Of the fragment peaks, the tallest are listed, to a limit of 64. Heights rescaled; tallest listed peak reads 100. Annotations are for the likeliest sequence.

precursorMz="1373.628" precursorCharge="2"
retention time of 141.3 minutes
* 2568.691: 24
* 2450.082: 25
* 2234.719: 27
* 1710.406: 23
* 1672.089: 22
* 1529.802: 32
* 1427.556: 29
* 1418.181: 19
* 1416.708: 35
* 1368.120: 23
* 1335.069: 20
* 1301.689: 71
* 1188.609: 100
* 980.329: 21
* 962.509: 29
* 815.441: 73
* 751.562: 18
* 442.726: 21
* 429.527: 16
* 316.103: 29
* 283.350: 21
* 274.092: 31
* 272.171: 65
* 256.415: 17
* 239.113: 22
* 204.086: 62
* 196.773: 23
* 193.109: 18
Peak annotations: [(272.171, "y2"), (815.441, "y7"), (962.509, "y8"), (1188.609, "y10"), (1301.689, "y11"), (1416.708, "y12"), (1529.802, "y13"), (239.113, "b2"), (1427.556, "b12-H2O")]
Interpretation: HTPDC[Carbamidomethyl]NC[Carbamidomethyl]QGFIDLPEFPFGLEPR
Estimated probability: 90%
Formula: C122H176N32O37S2
Theoretical neutral mass: 2745.2316 Da
Bonds covered: 8 of 22
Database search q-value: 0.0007
Observed mass: 2745.241 Da

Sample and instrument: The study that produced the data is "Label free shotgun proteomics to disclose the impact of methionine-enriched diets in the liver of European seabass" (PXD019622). The sample was obtained from Dicentrarchus labrax. The sample: material: liver; time: 85 days of feeding. The protease here was trypsin. Mass spectrometer used: Q Exactive.